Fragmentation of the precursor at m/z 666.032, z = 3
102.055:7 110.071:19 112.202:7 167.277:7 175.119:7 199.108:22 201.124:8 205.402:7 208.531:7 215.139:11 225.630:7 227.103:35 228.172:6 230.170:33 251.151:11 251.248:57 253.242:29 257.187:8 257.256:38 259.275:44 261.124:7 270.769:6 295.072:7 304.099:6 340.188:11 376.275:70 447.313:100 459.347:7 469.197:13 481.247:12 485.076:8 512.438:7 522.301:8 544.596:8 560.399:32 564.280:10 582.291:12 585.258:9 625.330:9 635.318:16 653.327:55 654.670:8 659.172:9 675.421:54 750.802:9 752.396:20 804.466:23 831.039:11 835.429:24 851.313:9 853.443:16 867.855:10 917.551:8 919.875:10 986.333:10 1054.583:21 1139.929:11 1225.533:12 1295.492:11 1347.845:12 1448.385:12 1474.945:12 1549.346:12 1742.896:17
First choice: IHTETAVTPELEDLAK[TMT6plex]
Conf.: very strong
Molecular formula: C85[13C]4H147N20[15N]O30
Intensity explained: 54%
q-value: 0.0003
Protein match: F-box protein 36 (MGAL_10B004627, A0A8B6GJP2)
Organism: Mytilus galloprovincialis
Precursor neutral mass: 1995.074 Da
Residues the ladder does not order: I1-H2, T3-E4, P9-E10
Assignments:
imm(E)	102.055
imm(H)	110.071
internal-TP	199.108
internal-VT	201.124
internal-PE	227.103
whole tag	230.170
b2	251.151
internal-PEL	340.188
y1	376.275
y2	447.313
b4	481.247
y3	560.399
b5-H2O	564.280
b5	582.291
a6	625.330
b6-H2O	635.318
b6	653.327
y4	675.421
b7	752.396
y5	804.466
b8-H2O	835.429
b8	853.443
y6	917.551

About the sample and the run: Taxon: Mytilus galloprovincialis. The sample: run type: fraction series; material: gills; mixed conditions: control, solvent control (acetone) and TDCPP 10 µg/L at 7 and 28 days; extract: high pH reversed-phase peptide fraction; fraction: fraction 2. Protease for the digest: trypsin. MS/MS acquired on LTQ Orbitrap Elite.